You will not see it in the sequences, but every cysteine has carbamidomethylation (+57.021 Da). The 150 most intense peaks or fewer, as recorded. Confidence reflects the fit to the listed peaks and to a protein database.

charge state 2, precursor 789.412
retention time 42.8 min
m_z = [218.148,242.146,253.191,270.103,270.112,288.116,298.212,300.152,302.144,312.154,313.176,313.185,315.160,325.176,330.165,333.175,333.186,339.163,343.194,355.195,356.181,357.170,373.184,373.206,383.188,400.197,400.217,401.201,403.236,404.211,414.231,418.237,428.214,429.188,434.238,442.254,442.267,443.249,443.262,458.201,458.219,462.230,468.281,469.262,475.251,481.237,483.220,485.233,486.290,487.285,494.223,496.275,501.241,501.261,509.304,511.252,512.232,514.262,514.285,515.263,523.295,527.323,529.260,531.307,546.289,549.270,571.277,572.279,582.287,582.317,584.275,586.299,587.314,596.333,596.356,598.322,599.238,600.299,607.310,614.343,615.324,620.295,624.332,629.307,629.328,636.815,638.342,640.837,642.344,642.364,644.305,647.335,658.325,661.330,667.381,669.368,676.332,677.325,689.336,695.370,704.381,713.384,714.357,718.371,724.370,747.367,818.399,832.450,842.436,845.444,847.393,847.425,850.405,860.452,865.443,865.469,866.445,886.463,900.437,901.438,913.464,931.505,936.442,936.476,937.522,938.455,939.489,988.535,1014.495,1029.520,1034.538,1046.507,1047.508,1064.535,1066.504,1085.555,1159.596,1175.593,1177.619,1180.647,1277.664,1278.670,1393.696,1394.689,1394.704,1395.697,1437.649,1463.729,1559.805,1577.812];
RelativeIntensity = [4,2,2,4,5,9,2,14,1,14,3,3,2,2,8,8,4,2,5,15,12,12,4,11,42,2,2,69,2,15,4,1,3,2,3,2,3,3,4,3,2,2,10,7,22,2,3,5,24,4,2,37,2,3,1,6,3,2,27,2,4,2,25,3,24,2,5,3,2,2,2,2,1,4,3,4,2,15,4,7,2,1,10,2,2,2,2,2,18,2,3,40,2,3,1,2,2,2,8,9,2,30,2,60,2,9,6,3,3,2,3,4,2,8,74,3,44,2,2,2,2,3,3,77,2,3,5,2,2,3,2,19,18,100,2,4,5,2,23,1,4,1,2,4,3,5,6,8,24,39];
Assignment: IADTIQAFATAAADAK
How sure: very strong, 99%
Mods: none | Monoisotopic mass: 1576.8097 Da | Explained intensity: 72% | Bonds covered: 13 of 15 | Protein match: Old yellow enzyme (OYE)-family NADH:flavin oxidoreductase (CCNA_02213, A0A0H3C8H7) | Position in protein: 141-156 | Species: Caulobacter vibrioides | Neutral mass: 1576.809 Da | Specificity: one end was not made by the enzyme | Residues the ladder does not order: I1-A2, A15-K16
Annotation: 218.148 (y2); 333.175 (y3); 404.211 (y4); 475.251 (y5); 546.289 (y6); 647.335 (y7); 718.371 (y8); 865.443 (y9); 936.476 (y10); 1064.535 (y11); 1177.619 (y12); 1393.696 (y14); 300.152 (b3); 401.201 (b4); 514.285 (b5); 642.344 (b6); 713.384 (b7); 860.452 (b8); 931.505 (b9); 315.160 (y3-H2O); 458.219 (y5-NH3); 529.260 (y6-NH3); 629.328 (y7-H2O); 847.425 (y9-H2O); 1046.507 (y11-H2O); 1159.596 (y12-H2O); 724.370 (y15-NH3++); 383.188 (b4-H2O); 496.275 (b5-H2O); 624.332 (b6-H2O); 695.370 (b7-H2O); 842.436 (b8-H2O); 913.464 (b9-H2O); 1085.555 (b11-H2O); 373.206 (a4); 486.290 (a5); 832.450 (a8); 1577.812 (prec); 288.116 (internal ADT); 312.154 (internal DTI-H2O); 313.185 (internal IQA); 330.165 (internal DTI); 414.231 (internal TIQA); 866.445 (y9 isotope); 1047.508 (y11-H2O isotope); 1394.704 (y14 isotope)

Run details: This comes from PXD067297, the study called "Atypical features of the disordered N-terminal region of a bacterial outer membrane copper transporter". Sample species: Caulobacter vibrioides NA1000. Conditions of this sample: strain: NA1000; medium: PYE. Protein digestion was performed with trypsin. Tandem mass spectra were obtained on timsTOF Pro.